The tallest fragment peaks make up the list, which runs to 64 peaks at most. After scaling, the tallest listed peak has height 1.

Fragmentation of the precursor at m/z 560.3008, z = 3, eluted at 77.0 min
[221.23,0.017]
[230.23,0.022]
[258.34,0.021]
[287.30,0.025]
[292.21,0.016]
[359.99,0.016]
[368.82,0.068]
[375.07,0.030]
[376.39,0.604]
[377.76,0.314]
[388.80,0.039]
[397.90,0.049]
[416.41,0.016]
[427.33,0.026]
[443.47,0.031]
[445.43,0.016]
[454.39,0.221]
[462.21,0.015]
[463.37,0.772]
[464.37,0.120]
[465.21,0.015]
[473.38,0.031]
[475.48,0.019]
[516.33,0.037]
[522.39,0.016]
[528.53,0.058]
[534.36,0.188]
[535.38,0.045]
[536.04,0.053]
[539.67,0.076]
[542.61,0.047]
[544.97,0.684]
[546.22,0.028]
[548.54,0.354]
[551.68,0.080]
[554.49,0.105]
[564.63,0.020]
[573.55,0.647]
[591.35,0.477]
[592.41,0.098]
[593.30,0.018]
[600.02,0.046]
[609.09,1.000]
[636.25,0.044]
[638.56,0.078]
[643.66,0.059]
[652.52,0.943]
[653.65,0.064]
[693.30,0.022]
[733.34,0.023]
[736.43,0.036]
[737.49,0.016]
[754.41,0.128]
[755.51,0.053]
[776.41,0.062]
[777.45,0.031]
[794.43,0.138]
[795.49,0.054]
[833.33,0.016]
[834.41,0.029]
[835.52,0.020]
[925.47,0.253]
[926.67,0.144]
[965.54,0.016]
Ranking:
- [TMT6plex]-ATAYGTMYGASK[TMT6plex] (confidence 0.99)
Molecular formula: C69[13C]8H121N15[15N]2O22S
Calculated monoisotopic mass: 1677.8802 Da
Intensity explained: 82%
Bond coverage: 9 of 11
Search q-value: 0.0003
From protein: Oxidoreductase (PAPYR_10855, A0ABQ8U529)
Position in protein: 184-195
Organism: Paratrimastix pyriformis
Neutral mass: 1677.881 Da
Stretches of unproven order: A1-A3
Annotation: 376.39 (y1 +K[TMT6plex]), 534.36 (y3 +AS), 591.35 (y4 +G), 754.41 (y5 +Y), 377.76 (y5^2+), 443.47 (y6^2+ +M), 473.38 (b3 +[TMT6plex]-ATA), 636.25 (b4 +Y), 693.30 (b5 +G), 794.43 (b6 +T), 397.90 (b6^2+), 925.47 (b7 +M), 544.97 (b8^2+ +Y), 573.55 (b9^2+ +G), 609.09 (b10^2+ +A), 652.52 (b11^2+ +S), 516.33 (y3-H2O), 736.43 (y5-H2O), 776.41 (b6-H2O), 388.80 (b6-H2O^2+), 454.39 (b7-H2O^2+), 463.37 (y2 or b7^2+), 554.49 (precursor-H2O^3+), 535.38 (y3 13C), 592.41 (y4 13C), 737.49 (y5-H2O 13C), 755.51 (y5 13C), 777.45 (b6-H2O 13C), 795.49 (b6 13C), 926.67 (b7 13C)

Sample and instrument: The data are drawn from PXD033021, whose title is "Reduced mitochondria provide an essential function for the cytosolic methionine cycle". The sample is from Paratrimastix pyriformis. Recorded for this sample: material: cells; tmt channels: differential centrifugation subcellular fractions (LOPIT). Proteolytic enzyme: trypsin. The mass spectrometer used was Orbitrap Fusion, with CID as the fragmentation method. Low-resolution MS/MS; allow 0.5 m/z on fragment masses.